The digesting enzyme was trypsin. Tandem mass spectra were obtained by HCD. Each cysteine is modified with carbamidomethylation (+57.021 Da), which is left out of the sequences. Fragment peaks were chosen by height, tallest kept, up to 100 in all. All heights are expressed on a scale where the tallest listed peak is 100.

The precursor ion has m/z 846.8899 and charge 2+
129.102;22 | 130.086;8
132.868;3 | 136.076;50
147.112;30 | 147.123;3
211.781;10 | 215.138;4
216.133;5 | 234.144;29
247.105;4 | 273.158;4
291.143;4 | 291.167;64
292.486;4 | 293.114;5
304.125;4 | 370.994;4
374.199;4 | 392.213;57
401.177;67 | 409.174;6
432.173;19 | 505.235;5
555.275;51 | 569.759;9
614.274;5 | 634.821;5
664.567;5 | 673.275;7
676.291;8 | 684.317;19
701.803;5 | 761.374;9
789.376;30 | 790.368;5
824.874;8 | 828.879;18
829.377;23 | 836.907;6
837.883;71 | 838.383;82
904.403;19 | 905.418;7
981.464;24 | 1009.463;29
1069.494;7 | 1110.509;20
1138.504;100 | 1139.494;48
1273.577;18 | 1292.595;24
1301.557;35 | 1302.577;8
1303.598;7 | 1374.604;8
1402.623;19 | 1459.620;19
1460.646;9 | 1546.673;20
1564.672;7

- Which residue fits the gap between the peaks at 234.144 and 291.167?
  Subtraction gives 57.023, which matches the residue mass of glycine (G) (57.021).

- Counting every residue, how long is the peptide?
  15 residues long.

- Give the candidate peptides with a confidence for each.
  REN(+0.98)TSSLGYEYTGSK
ID confidence: 99%

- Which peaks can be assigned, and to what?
  129.102 is y1-H2O, 130.086 is y1-NH3, 136.076 is immonium Y, 147.112 is y1, 216.133 is y2-H2O, 234.144 is y2, 273.158 is y3-H2O, 291.167 is y3, 293.114 is int(YE), 374.199 is y4-H2O, 392.213 is y4, 401.177 is b3, 409.174 is int(YTGS), 505.235 is b9++, 555.275 is y5, 569.759 is b10++, 676.291 is b6, 684.317 is y6, 701.803 is b12++, 761.374 is a7, 789.376 is b7, 829.377 is b8-NH3, 837.883 is parent-H2O++, 838.383 is parent-NH3++, 904.403 is y8, 981.464 is a9, 1009.463 is b9, 1110.509 is a10, 1138.504 is b10, 1292.595 is y12, 1301.557 is b11, 1402.623 is b12, 1459.620 is b13, 1546.673 is b14

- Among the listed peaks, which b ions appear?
  b3, b6, b7, b9, b10, b11, b12, b13 and b14.

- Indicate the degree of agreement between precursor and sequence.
  By calculation the m/z is 846.8892, which means an error of +0.8 ppm.

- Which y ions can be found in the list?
  y1, y2, y3, y4, y5, y6, y8 and y12.